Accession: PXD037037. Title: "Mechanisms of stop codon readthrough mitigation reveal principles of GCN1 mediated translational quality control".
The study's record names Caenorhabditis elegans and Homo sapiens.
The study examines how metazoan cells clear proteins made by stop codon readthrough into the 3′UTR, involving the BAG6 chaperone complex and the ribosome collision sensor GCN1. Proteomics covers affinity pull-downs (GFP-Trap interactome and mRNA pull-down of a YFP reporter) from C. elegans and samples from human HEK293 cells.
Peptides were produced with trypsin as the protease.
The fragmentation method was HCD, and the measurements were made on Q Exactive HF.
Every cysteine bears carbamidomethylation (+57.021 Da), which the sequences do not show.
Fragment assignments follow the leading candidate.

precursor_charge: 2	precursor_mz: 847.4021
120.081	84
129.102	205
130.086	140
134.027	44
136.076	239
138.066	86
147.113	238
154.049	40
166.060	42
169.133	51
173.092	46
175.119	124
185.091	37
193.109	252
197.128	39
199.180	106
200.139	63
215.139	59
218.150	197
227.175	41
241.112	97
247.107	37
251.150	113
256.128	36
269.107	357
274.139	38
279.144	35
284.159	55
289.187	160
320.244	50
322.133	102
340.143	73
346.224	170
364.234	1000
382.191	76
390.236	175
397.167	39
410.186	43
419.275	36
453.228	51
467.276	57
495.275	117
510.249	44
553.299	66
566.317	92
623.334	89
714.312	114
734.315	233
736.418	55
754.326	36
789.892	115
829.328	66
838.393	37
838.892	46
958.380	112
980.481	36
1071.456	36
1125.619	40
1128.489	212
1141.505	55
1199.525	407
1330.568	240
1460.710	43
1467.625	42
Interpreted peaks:
y1 +R: 175.119
y13++: 789.892
y8-NH3++: 510.249
prec-H2O++: 838.393
prec-NH3++: 838.892
immonium F: 120.081
Putative IDs:
1. DAARDEEIEFETLR - 0.60
2. anything else - 0.40